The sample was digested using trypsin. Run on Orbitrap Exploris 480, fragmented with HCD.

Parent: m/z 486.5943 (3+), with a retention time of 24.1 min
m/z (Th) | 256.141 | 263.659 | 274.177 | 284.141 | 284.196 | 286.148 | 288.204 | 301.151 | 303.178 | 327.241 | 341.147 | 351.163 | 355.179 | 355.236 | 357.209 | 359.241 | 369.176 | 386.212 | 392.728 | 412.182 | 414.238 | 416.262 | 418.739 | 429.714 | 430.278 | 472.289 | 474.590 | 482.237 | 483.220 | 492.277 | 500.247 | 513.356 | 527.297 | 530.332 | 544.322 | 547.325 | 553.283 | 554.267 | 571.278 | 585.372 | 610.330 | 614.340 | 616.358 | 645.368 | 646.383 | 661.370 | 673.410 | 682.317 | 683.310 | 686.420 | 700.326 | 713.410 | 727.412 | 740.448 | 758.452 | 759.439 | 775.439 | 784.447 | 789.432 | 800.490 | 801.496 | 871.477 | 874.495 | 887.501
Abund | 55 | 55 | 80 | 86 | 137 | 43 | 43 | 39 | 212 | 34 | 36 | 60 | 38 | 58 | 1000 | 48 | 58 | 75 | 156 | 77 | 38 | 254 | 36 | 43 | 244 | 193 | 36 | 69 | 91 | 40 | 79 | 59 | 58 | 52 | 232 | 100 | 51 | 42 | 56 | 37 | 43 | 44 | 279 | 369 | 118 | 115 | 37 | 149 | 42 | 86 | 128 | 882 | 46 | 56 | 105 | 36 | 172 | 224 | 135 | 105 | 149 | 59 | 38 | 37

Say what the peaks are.
303.178 y3 +AGR, 416.262 y4 +L, 544.322 y5 +Q, 645.368 y6 +T, 758.452 y7 +L, 887.501 y8 +E, 301.151 b3 +QAT, 500.247 b6 +GAA, 571.278 b7 +A, 700.326 b8 +E, 286.148 y3-NH3, 527.297 y5-NH3, 740.448 y7-H2O, 341.147 b4-NH3, 412.182 b5-NH3, 482.237 b6-H2O, 483.220 b6-NH3, 682.317 b8-H2O, 414.238 int TQLA

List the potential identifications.
QATGAAAELTQLAGR - 0.99
Further peaks fit a co-eluting peptide: TSAPWAALR (2+, m/z 486.77): 288.204 y2, 359.241 y3, 430.278 y4, 616.358 y5, 713.410 y6, 784.447 y7, 871.477 y8